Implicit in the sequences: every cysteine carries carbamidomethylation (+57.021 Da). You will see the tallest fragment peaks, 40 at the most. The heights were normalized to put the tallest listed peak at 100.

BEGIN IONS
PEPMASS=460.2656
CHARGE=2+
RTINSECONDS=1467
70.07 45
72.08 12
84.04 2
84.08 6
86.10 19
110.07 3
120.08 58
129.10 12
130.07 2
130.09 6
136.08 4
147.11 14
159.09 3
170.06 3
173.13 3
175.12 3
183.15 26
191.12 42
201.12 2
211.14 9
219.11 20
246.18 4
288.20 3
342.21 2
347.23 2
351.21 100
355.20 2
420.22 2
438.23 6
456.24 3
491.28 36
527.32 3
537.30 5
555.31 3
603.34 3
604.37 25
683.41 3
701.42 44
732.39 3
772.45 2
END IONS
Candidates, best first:
- FAPLGSTVK - 99%
Modifications: none; Monoisotopic mass: 918.5175 Da; Observed mass: 918.517 Da; Residues whose order the peaks leave open: G5-S6
Matched peaks:
mz,ion
70.07,Imm-P
72.08,Imm-V
84.08,Imm-K-NH3
86.10,Imm-L/I
120.08,Imm-F
129.10,y1-H2O
130.09,y1-NH3
147.11,y1
173.13,int(TV-CO)
183.15,int(PL-CO)
191.12,a2
201.12,int(TV)
211.14,int(PL)
219.11,b2
246.18,y2
342.21,y7-H2O 2+
347.23,y3
351.21,y7 2+
355.20,int(PLGS)
456.24,int(PLGST)
491.28,y5
555.31,int(PLGSTV)
604.37,y6
683.41,y7-H2O
701.42,y7
772.45,y8

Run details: Sample conditions: material: salivary glands (mature females); extract: soluble protein, trypsin digest. Digestion of the proteins employed trypsin. MS instrument: Q Exactive Plus.